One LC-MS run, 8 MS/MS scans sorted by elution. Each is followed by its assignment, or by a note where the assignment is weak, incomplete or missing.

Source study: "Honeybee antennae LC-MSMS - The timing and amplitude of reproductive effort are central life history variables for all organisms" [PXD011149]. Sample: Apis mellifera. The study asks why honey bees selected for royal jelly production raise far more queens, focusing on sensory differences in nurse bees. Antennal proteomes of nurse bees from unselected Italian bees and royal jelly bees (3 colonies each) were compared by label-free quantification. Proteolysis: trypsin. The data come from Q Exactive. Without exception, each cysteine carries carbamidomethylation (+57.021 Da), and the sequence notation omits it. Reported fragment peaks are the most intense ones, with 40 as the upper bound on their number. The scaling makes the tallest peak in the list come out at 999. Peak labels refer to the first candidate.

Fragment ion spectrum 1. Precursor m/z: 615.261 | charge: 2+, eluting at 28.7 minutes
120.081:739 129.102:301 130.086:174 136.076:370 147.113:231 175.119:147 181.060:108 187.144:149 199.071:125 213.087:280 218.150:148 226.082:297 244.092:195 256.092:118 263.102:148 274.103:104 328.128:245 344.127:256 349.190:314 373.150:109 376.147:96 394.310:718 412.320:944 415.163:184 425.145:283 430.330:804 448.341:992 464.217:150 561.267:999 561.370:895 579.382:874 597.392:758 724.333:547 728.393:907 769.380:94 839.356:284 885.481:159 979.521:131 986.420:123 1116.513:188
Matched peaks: 147.11 y1; 218.15 y2; 349.19 y3; 464.22 y4; 561.27 y5; 724.33 y6; 839.36 y7; 986.42 y8; 244.09 b2; 129.10 y1-H2O; 130.09 y1-NH3; 226.08 b2-H2O; 373.15 b3-H2O; 344.13 internal-PDM; 376.15 internal-DYP; 415.16 internal-PDMA; 120.08 imm(F); 136.08 imm(Y)
Call: ENFDYPDMAK
Confidence: 0.99
Bonds covered: 8 of 9 | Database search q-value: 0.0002 | Taxon: Apis mellifera | Order not shown by the fragments: E1-N2

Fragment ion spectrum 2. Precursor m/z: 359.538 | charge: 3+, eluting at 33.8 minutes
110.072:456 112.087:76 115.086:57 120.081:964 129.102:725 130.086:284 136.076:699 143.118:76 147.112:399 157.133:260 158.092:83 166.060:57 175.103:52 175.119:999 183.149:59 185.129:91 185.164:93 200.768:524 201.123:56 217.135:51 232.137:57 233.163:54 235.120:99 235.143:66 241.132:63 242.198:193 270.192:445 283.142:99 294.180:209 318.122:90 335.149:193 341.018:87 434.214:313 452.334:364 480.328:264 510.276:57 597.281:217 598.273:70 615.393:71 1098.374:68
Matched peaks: 175.12 y1; 335.15 y2; 434.21 y3; 597.28 y4; 270.19 b2; 480.33 b4; 158.09 y1-NH3; 318.12 y2-NH3; 242.20 a2; 452.33 a4; 112.09 imm(R-NH3); 136.08 imm(Y)
Call: RIPLYVCR
Confidence: 0.99
Bonds covered: 5 of 7 | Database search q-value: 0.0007 | Order not shown by the fragments: R1-I2, P3-L4

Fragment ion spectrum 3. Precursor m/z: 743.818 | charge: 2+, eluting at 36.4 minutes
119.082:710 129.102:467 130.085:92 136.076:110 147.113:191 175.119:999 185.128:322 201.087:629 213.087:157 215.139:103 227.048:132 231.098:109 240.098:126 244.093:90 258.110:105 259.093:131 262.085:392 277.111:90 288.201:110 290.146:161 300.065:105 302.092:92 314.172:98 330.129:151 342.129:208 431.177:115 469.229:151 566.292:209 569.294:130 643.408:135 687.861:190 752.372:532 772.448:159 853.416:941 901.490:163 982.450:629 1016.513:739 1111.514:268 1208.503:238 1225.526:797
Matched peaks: 175.12 y1; 290.15 y2; 566.29 y4; 752.37 y5; 853.42 y6; 982.45 y7; 1111.51 y8; 1225.53 y9; 262.09 b2; 1208.50 y9-NH3; 213.09 internal-ET-H2O; 231.10 internal-ET; 244.09 internal-NE; 259.09 internal-EE; 136.08 imm(Y)
Call: TCNEETWYIDR
Confidence: 0.99
Bonds covered: 8 of 10 | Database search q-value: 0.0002 | Taxon: Apis mellifera | Order not shown by the fragments: T1-C2, Y8-I9

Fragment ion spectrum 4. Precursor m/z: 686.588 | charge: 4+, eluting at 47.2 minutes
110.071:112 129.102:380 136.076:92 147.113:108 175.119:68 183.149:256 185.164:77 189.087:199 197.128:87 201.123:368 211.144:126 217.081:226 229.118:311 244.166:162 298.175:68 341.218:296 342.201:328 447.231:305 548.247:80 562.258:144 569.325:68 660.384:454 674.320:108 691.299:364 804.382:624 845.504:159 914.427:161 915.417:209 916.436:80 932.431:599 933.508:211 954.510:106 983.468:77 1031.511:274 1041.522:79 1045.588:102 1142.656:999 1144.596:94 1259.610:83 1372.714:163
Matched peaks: 147.11 y1; 983.47 y8; 217.08 b2; 1041.52 b9; 129.10 y1-H2O; 548.25 y9-NH3 2+; 189.09 a2; 110.07 imm(H); 136.08 imm(Y)
Call: SEEPLKEDIKPVHEESEYSELQK
Confidence: 0.60

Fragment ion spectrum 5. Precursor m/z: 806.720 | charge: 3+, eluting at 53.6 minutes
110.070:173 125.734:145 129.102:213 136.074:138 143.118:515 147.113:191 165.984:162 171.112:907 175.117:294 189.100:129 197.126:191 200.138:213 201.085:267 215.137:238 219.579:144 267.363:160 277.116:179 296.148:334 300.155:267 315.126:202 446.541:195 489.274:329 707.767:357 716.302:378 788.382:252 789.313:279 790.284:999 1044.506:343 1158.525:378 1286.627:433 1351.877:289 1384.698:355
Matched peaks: 175.12 y1; 489.27 y4; 1044.51 y9; 1286.63 y11; 171.11 b2; 300.16 b3; 143.12 a2; 315.13 internal-ADQ; 110.07 imm(H)
Call: VAELADQFEELETTTHDKGER
Confidence: 0.90
Bonds covered: 6 of 20 | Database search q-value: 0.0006 | Order not shown by the fragments: V1-A2, L4-E10, L11-E12, T13-D17, K18-E20

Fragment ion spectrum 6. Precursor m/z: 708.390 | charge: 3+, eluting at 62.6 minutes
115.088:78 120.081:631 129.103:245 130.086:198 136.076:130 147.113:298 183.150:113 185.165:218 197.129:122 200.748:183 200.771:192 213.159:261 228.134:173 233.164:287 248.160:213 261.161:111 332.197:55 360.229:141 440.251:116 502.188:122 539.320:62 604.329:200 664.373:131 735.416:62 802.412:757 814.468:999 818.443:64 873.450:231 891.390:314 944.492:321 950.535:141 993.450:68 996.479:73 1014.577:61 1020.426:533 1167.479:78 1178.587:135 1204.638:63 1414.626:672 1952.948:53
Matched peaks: 147.11 y1; 604.33 y5; 814.47 y7; 1014.58 y9; 228.13 b2; 664.37 b6; 735.42 b7; 996.48 b9; 129.10 y1-H2O; 130.09 y1-NH3; 818.44 b8-H2O; 1178.59 b11-H2O; 440.25 internal-PLTQ; 539.32 internal-PLTQV
Call: VQVSHIATCISLPLTQVEK
Confidence: 0.90
Bonds covered: 8 of 18 | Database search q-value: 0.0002 | Taxon: Apis mellifera | Order not shown by the fragments: V1-Q2, V3-I6, T8-C9, S11-L12, P13-L14, T15-E18

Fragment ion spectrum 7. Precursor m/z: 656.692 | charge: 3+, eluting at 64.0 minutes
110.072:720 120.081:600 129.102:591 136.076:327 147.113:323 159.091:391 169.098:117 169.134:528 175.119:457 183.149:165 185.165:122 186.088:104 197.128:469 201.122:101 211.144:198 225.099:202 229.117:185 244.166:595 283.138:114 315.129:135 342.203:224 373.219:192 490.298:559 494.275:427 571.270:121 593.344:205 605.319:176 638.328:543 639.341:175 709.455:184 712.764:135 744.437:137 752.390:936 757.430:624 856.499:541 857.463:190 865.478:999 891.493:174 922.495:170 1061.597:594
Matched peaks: 175.12 y1; 490.30 y4; 605.32 y5; 752.39 y6; 865.48 y7; 1061.60 y9; 225.10 b2; 494.28 b5; 593.34 b6; 169.13 internal-PV-CO; 186.09 internal-GQ; 197.13 internal-PV; 315.13 internal-GQE; 110.07 imm(H); 120.08 imm(F)
Call: SHIGVVGQEPVLFDTTIR
Confidence: 0.99
Bonds covered: 9 of 17 | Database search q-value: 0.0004 | Taxon: Apis mellifera | Order not shown by the fragments: S1-H2, I3-V5, G7-E9, P10-V11, T15-I17

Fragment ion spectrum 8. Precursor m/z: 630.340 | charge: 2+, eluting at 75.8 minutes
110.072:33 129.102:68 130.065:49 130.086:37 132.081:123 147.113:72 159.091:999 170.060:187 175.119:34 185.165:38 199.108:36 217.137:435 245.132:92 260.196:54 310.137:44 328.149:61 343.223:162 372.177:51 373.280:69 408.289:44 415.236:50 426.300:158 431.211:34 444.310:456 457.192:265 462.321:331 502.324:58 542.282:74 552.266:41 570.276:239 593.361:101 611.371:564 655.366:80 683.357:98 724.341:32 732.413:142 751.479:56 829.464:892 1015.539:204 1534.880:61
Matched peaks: 147.11 y1; 260.20 y2; 373.28 y3; 502.32 y4; 732.41 y6; 829.46 y7; 415.24 y7 2+; 1015.54 y8; 245.13 b2; 431.21 b3; 129.10 y1-H2O; 130.09 y1-NH3; 217.14 a2; 199.11 internal-PT; 310.14 internal-PTE-H2O; 328.15 internal-PTE; 372.18 internal-EEL; 457.19 internal-PTEE; 570.28 internal-PTEEL; 683.36 internal-PTEELL; 159.09 imm(W)
Call: MLWPTEELLK
Confidence: 0.99
Bonds covered: 7 of 9 | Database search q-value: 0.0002 | Taxon: Apis mellifera | Order not shown by the fragments: M1-L2, T5-E6